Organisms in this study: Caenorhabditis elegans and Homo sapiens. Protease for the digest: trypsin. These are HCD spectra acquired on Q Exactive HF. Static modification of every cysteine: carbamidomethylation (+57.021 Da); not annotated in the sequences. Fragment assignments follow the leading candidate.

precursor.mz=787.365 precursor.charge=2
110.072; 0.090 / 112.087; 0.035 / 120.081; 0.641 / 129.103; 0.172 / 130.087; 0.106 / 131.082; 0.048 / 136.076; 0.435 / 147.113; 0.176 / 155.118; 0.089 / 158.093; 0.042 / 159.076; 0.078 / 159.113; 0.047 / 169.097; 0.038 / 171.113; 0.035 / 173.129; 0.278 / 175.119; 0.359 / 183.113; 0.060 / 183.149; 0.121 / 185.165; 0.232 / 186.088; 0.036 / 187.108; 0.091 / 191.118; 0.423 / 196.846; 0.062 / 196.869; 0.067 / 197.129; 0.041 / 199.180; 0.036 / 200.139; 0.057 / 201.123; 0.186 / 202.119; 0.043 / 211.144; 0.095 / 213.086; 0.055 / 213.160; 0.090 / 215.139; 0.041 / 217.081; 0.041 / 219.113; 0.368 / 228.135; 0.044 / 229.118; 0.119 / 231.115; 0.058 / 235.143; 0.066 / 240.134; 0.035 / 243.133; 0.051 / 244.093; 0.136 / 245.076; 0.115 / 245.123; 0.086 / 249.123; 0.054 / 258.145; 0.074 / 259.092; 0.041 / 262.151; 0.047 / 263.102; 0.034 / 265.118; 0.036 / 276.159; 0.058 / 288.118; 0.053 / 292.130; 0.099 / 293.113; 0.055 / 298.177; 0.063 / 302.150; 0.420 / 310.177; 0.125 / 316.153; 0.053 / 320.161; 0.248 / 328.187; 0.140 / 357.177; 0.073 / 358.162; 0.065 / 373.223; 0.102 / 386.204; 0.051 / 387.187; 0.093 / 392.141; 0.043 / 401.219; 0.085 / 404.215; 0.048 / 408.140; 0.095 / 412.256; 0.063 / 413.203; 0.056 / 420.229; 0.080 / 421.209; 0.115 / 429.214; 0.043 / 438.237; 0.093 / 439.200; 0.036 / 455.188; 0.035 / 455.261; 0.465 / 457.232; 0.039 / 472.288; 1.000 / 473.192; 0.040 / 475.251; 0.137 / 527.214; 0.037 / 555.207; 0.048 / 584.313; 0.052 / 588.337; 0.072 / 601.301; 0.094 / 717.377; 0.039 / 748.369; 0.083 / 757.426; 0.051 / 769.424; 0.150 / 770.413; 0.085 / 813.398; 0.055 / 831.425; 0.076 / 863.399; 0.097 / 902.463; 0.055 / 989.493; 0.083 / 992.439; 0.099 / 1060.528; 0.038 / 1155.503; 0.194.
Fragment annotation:
imm. F 120.08
y1-H2O 129.10
y1-NH3 130.09
imm. Y 136.08
y1 147.11
a2 191.12
b2 219.11
b3-H2O 302.15
y2 310.18
b3 320.16
b4-H2O 401.22
int YED 408.14
y3-H2O 420.23
y3-NH3 421.21
y3 438.24
int FYQ 439.20
int YEDF 555.21
y4 601.30
y5 748.37
y6 863.40
y7 992.44
y8 1155.50
Candidate: AFTVYEDFYQYK
Confidence in the match: firm, 99%
Other contenders: -
Theoretical neutral mass: 1572.7137 Da | Explained intensity: 37% | Bonds covered: 10 of 11 | Protein: Cathepsin B-like cysteine proteinase 4 (cpr-4, P43508) | Location: 255-266 | Protein's organism: Caenorhabditis elegans | Observed mass: 1572.715 Da | Specificity: one end was not made by the enzyme | Stretches of unproven order: A1-F2